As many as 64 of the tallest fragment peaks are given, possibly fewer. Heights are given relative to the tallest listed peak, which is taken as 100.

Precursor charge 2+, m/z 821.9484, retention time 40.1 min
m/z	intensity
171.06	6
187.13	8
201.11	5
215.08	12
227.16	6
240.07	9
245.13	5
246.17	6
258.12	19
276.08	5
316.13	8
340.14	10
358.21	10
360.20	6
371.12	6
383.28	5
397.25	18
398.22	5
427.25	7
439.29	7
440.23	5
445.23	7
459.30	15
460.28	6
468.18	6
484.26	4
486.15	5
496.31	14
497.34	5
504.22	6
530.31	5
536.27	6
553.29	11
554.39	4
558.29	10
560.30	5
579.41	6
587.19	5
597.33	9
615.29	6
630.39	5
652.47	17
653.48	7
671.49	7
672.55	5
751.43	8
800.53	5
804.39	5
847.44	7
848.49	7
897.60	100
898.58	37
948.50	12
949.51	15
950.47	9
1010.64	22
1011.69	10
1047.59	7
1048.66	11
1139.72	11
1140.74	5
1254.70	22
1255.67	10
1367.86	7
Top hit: STSLDELPELVNVVK
Probability: 0.99
Close rivals: -
Intensity explained: 50%
Bond coverage: 10 of 14
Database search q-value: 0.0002
Precursor neutral mass: 1641.882 Da
Stretches of unproven order: S1-S3, N12-V13, V14-K15
Ion assignments: 246.17 [y2]; 459.30 [y4]; 558.29 [y5]; 671.49 [y6]; 800.53 [y7]; 897.60 [y8]; 1010.64 [y9]; 1139.72 [y10]; 1254.70 [y11]; 1367.86 [y12]; 276.08 [b3]; 504.22 [b5]; 171.06 [b2-18]; 258.12 [b3-18]; 371.12 [b4-18]; 486.15 [b5-18]; 615.29 [b6-18]; 460.28 [y4 M+1]; 898.58 [y8 M+1]; 1011.69 [y9 M+1]; 1140.74 [y10 M+1]; 1255.67 [y11 M+1]

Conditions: Recorded for this sample: organism: enrichment culture (Acetobacterium wieringae and Comamonas sp.); material: cells; medium: H2/bicarbonate minimal medium; treatment: no isoprene; time: 10 days. Enzymatic digestion was performed using trypsin. Note that the data were acquired on Orbitrap Fusion Lumos with HCD fragmentation. MS2 resolution: low (0.5 m/z tolerance).